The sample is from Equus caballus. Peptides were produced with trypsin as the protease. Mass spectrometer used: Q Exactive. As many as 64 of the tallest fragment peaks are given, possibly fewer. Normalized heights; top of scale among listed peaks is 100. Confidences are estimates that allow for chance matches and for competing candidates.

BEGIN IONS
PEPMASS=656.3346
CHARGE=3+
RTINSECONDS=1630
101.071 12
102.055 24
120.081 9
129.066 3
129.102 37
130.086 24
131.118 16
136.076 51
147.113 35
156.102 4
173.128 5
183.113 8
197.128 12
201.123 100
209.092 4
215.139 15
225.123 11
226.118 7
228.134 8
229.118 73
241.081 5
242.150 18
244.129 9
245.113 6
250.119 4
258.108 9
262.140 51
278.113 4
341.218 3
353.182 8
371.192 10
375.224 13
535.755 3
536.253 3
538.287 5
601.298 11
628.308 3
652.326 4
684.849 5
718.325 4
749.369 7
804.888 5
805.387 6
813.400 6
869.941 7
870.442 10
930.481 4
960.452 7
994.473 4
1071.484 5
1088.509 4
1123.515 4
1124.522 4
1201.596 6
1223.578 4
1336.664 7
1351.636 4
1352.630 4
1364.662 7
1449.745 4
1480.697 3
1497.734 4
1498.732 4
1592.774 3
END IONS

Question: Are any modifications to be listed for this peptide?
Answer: The answer is no.

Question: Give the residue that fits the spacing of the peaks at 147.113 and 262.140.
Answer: Difference 115.027, in line with aspartate (D) (residue mass 115.027).

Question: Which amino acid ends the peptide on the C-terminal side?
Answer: Lysine, written K.

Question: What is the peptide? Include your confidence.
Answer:
#1 VELQELNDRFANYIDK - 99%

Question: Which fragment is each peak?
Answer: 101.071 -> Q immonium; 102.055 -> E immonium; 120.081 -> F immonium; 129.102 -> y1-H2O; 130.086 -> y1-NH3; 136.076 -> Y immonium; 147.113 -> y1; 201.123 -> a2; 228.134 -> internal LN; 229.118 -> b2; 242.150 -> internal LQ; 244.129 -> y2-H2O; 245.113 -> y2-NH3; 250.119 -> internal NY-CO; 258.108 -> internal QE; 262.140 -> y2; 278.113 -> internal NY; 353.182 -> y6-H2O²⁺; 371.192 -> internal ELQ; 375.224 -> y3; 538.287 -> y4; 628.308 -> y10²⁺; 652.326 -> y5; 684.849 -> y11²⁺; 749.369 -> y12²⁺; 804.888 -> y13-NH3²⁺; 805.387 -> y13-NH3²⁺ iso1; 813.400 -> y13²⁺; 869.941 -> y14²⁺; 870.442 -> y7; 1480.697 -> y12-NH3; 1497.734 -> y12; 1498.732 -> y12 iso1; 1592.774 -> b13